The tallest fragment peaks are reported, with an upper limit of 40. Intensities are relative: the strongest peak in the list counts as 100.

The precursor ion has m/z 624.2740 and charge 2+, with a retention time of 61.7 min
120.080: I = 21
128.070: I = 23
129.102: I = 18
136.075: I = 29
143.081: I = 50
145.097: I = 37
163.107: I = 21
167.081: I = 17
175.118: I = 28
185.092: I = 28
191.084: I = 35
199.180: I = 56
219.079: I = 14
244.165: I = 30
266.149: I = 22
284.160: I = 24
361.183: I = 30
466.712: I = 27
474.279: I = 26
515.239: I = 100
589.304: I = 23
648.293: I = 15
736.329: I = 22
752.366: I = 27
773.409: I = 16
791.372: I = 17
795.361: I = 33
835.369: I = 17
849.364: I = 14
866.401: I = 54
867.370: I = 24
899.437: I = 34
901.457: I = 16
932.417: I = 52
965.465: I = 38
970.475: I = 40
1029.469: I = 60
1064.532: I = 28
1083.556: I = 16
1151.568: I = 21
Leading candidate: SMPPSFGYSM(+15.99)K
Est. probability: 0.90
Formula: C55H82N12O17S2 | Calculated monoisotopic mass: 1246.5362 Da | Intensity explained: 37% | Bonds covered: 4 of 10 | Species: Homo sapiens | Precursor neutral mass: 1246.533 Da
Explained peaks:
| m/z | ion |
|---|---|
| 120.080 | Imm-F |
| 129.102 | y1-H2O |
| 136.075 | Imm-Y |
| 191.084 | a2 |
| 219.079 | b2 |
| 466.712 | y8 2+ |
| 515.239 | y9 2+ |
| 835.369 | y7 |
| 849.364 | b8-H2O |
| 867.370 | b8 |
| 932.417 | y8 |
| 965.465 | y9-CH4SO |
| 1029.469 | y9 |

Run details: Sample species: Homo sapiens. The peptides result from digestion with trypsin. MS instrument: Orbitrap Fusion Lumos.